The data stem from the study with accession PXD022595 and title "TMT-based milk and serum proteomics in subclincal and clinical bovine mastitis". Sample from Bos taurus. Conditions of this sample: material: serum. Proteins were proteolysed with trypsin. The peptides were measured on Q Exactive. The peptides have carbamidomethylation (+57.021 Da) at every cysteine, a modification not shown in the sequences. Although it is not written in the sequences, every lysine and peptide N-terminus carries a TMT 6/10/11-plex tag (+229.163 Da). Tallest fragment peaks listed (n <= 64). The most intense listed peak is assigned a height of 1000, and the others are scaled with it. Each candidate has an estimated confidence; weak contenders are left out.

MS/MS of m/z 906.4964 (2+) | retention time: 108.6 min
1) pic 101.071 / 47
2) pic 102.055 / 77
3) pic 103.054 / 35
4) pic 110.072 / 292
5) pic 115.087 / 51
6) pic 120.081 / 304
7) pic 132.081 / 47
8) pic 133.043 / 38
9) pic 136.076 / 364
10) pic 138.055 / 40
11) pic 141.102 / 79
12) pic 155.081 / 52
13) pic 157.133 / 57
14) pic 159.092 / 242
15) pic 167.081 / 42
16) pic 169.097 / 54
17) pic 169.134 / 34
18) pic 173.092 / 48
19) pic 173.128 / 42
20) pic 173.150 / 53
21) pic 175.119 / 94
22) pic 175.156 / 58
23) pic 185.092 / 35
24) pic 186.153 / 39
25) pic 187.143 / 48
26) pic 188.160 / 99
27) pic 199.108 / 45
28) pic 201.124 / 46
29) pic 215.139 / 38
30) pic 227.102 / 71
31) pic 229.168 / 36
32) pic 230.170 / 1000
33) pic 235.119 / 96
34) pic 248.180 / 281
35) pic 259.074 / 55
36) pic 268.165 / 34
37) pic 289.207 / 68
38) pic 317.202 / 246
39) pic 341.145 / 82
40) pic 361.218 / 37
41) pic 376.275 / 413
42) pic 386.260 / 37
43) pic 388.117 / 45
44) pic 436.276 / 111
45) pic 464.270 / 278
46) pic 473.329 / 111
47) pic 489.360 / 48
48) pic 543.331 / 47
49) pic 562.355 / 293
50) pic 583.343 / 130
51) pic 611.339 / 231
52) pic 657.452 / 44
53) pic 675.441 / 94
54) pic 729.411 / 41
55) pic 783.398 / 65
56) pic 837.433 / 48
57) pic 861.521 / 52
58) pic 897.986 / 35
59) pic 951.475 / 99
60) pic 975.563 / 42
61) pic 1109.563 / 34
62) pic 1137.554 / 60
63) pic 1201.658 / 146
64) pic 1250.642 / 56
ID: SFFPENWLWK
Confidence: 99%
Modified residues: only the fixed ones
Chemical formula: C85[13C]8H128N16[15N]2O19
Precursor mass error: -1.6 ppm
Cleavages seen: 8 of 9
Fragment annotation: [(102.055, "immonium E"), (120.081, "immonium F"), (159.092, "immonium W"), (199.108, "internal-PE-CO"), (227.102, "internal-PE"), (230.170, "intact tag"), (289.207, "a1"), (317.202, "b1"), (341.145, "internal-PEN"), (376.275, "y1"), (436.276, "a2"), (464.270, "b2"), (562.355, "y2"), (583.343, "a3"), (611.339, "b3"), (675.441, "y3"), (837.433, "b5"), (861.521, "y4"), (897.986, "precursor-NH3^2"), (951.475, "b6"), (975.563, "y5"), (1109.563, "a7"), (1137.554, "b7"), (1201.658, "y7"), (1250.642, "b8")]